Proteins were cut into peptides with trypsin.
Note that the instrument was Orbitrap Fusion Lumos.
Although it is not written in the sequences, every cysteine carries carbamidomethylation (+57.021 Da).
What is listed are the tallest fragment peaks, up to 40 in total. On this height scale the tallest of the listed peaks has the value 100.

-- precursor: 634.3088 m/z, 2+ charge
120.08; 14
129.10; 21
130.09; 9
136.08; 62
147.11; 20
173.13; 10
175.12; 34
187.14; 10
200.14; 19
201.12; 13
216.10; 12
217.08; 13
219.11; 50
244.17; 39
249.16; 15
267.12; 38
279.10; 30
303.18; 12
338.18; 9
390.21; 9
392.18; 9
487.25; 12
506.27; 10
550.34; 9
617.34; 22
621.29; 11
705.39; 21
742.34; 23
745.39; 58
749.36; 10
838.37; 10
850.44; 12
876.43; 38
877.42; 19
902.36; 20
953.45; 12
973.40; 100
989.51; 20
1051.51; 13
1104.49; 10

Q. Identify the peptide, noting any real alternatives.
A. YDLMQNINTR
P(correct): 0.99

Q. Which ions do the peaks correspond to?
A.
175.12 y1
390.21 y3
617.34 y5
745.39 y6
876.43 y7
989.51 y8
279.10 b2
392.18 b3
136.08 Imm-Y

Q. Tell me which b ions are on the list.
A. b2 and b3.

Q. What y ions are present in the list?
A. y1, y3, y5, y6, y7 and y8.

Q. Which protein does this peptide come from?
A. Hydroxysteroid dehydrogenase-like protein 2 (g.34319, A0A1B6GCD4, Cuerna arida), residues 117 to 126.

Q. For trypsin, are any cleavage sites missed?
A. Zero missed sites.